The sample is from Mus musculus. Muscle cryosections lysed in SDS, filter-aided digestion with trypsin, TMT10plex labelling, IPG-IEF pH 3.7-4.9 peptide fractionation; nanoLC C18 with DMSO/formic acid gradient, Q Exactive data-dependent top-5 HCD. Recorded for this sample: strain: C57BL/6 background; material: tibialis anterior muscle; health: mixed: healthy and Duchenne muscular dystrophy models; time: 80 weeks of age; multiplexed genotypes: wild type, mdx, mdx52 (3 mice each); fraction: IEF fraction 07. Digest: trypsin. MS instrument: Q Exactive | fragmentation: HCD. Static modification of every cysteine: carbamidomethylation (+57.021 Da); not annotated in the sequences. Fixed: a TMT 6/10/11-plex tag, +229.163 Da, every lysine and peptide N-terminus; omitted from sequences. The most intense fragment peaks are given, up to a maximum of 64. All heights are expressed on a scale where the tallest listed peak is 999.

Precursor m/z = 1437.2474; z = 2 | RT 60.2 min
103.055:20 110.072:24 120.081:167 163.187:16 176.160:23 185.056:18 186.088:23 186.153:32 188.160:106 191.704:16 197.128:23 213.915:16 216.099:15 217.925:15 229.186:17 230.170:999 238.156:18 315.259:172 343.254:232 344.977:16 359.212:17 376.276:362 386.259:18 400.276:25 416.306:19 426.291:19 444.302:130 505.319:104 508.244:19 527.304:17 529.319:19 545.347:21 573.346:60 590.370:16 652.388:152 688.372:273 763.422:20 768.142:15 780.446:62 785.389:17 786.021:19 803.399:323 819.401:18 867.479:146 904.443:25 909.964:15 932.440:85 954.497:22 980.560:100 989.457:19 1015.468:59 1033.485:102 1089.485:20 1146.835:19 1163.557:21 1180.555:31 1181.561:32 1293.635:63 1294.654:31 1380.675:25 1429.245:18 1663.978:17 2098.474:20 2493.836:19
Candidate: LTEDDETFLSANASAVLSQFEK
ID confidence: 0.99
Chemical formula: C121[13C]8H203N27[15N]2O44
Monoisotopic mass: 2872.4748 Da
Share of listed intensity explained: 83%
Bond coverage: 16 of 21
Protein match: Protein LZIC (Lzic, Q8K3C3)
Organism: Mus musculus
Order taken from the database: A11-V16
Peaks accounted for:
103.055 20 ?
110.072 24 ?
120.081 167 imm. F
163.187 16 ?
176.160 23 ?
185.056 18 ?
186.088 23 internal AN
186.153 32 ?
188.160 106 ?
191.704 16 ?
197.128 23 ?
213.915 16 ?
216.099 15 internal SQ
217.925 15 ?
229.186 17 ?
230.170 999 intact tag
238.156 18 ?
315.259 172 a1
343.254 232 b1
344.977 16 ?
359.212 17 ?
376.276 362 y1
386.259 18 ?
400.276 25 ?
416.306 19 a2
426.291 19 b2-H2O
444.302 130 b2
505.319 104 y2
508.244 19 ?
527.304 17 ?
529.319 19 ?
545.347 21 a3
573.346 60 b3
590.370 16 ?
652.388 152 y3
688.372 273 b4
763.422 20 y4-NH3
768.142 15 ?
780.446 62 y4
785.389 17 b5-H2O
786.021 19 ?
803.399 323 b5
819.401 18 ?
867.479 146 y5
904.443 25 a6
909.964 15 ?
932.440 85 b6
954.497 22 ?
980.560 100 y6
989.457 19 ?
1015.468 59 b7-H2O
1033.485 102 b7
1089.485 20 ?
1146.835 19 ?
1163.557 21 ?
1180.555 31 b8
1181.561 32 b8 iso1
1293.635 63 b9
1294.654 31 ?
1380.675 25 b10
1429.245 18 ?
1663.978 17 ?
2098.474 20 ?
2493.836 19 ?